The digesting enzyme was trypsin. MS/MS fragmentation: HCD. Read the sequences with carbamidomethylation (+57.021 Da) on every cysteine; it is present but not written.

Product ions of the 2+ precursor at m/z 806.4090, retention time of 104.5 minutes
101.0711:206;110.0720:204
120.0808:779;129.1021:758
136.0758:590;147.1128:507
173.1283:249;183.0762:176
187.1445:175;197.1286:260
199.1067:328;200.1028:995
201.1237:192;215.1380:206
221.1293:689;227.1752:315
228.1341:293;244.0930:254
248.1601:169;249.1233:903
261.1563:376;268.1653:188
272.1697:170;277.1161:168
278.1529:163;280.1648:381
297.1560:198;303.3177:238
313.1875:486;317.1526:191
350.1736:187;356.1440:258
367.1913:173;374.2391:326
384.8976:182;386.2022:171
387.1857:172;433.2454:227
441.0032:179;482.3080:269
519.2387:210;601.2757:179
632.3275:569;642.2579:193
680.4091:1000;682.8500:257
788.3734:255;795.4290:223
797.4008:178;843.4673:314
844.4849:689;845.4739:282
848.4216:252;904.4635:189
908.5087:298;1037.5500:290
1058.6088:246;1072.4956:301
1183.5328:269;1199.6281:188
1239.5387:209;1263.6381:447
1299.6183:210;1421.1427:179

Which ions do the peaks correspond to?
147.1128 [y1 +K]; 278.1529 [y2 +M]; 601.2757 [y5 +HDA]; 1072.4956 [y9]; 1299.6183 [y11 +VQ]; 200.1028 [b2 +AQ]; 313.1875 [b3 +L]; 1263.6381 [b11]; 632.3275 [b11++]; 129.1021 [y1-H2O]; 1183.5328 [y10-NH3]; 183.0762 [b2-NH3]; 797.4008 [precursor-H2O++]; 101.0711 [Q immonium]; 110.0720 [H immonium]

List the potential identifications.
AQLVQTLEQHDAMK, almost certain

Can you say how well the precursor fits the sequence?
Against the calculated m/z of 806.4116, the error is -3.2 ppm.

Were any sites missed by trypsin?
The peptide contains none.